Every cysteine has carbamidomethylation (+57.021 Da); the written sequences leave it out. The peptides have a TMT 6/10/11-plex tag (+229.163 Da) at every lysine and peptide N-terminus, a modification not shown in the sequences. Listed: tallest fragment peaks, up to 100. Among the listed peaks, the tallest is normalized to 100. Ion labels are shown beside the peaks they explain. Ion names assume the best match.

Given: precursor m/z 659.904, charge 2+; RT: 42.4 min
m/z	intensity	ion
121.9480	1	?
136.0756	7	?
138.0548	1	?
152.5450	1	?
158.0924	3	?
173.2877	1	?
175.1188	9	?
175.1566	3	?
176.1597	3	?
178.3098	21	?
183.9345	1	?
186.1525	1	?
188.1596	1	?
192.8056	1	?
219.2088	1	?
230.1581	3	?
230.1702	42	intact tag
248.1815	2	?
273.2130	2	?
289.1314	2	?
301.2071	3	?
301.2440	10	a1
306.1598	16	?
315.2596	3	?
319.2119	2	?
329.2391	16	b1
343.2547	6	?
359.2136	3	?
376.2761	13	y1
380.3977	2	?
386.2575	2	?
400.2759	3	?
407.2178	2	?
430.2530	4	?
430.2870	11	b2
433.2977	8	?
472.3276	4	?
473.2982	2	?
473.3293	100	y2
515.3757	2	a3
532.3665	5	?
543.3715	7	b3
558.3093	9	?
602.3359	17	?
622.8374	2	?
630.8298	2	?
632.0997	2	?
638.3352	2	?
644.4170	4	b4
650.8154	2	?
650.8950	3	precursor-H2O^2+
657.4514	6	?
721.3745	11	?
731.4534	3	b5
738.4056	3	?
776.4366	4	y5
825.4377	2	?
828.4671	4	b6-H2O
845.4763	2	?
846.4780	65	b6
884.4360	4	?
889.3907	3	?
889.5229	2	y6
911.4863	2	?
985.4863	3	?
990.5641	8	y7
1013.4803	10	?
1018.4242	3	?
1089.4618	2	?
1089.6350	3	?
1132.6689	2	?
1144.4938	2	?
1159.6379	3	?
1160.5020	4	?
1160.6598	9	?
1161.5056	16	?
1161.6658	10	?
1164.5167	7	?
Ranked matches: {"VTLTSDPK": "firm, 99%"}
Modified residues: only the fixed ones
Elemental formula: C53[13C]8H105N11[15N]2O18
Calculated mass: 1317.7910 Da
Intensity explained: 52%
Protein's organism: Arabidopsis thaliana
Apparently also in the isolation window: AEQYYEMR [z=2] - y1 (175.1188), y2 (306.1598), b2 (430.2530), b3 (558.3093), b4 (721.3745), b5 (884.4360), y6 (889.3907), b6 (1013.4803)

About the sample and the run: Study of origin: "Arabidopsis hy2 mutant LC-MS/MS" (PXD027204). Taxonomy: Arabidopsis thaliana. Proteolysis: trypsin. Recorded with HCD fragmentation (instrument: Orbitrap Fusion Lumos).